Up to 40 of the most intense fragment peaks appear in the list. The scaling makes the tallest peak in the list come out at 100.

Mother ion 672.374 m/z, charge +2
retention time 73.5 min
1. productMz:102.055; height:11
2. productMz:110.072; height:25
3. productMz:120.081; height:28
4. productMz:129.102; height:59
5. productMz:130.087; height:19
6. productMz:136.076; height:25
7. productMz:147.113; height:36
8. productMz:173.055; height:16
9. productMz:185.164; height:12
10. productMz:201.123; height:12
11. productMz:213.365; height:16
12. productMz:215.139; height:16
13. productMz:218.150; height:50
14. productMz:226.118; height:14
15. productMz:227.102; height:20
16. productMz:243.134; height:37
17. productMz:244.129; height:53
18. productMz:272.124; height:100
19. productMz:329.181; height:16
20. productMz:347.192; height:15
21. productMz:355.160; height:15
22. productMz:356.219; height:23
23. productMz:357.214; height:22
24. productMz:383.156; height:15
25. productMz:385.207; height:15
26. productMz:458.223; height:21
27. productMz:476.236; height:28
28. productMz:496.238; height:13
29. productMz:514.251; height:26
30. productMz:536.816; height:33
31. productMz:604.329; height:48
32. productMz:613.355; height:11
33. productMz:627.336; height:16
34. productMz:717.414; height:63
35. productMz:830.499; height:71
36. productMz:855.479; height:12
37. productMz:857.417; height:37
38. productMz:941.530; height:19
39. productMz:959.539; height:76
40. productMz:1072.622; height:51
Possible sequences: {"N(+0.98)GVLEIIKEEAK": 0.99}
Formula: C59H102N14O21; Monoisotopic mass: 1342.7344 Da; Intensity explained: 81%; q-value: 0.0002; Protein match: Arginine kinase (DPMN_045310, A0A9D4I1A3); Residues: 397-408; Precursor neutral mass: 1342.733 Da; Residues whose order the peaks leave open: N1-G2
Peak annotations:
102.055  imm(E)
129.102  y1-H2O
130.087  y1-NH3
147.113  y1
173.055  b2
201.123  y2-NH3
215.139  LE-CO internal
218.150  y2
243.134  LE internal
244.129  a3
272.124  b3
329.181  y3-H2O
347.192  y3
356.219  LEI internal
357.214  a4
385.207  b4
458.223  y4-H2O
476.236  y4
496.238  b5-H2O
514.251  b5
536.816  y9^2
604.329  y5
627.336  b6
717.414  y6
830.499  y7
941.530  y8-H2O
959.539  y8
1072.622  y9

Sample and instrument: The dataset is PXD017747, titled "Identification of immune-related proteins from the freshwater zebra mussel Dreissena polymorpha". The sample is from Dreissena polymorpha. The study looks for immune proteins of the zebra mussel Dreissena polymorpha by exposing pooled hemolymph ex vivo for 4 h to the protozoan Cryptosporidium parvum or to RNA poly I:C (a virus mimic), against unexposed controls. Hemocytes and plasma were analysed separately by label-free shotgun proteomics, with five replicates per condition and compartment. The proteins underwent trypsin digestion. Note that the instrument was Q Exactive HF.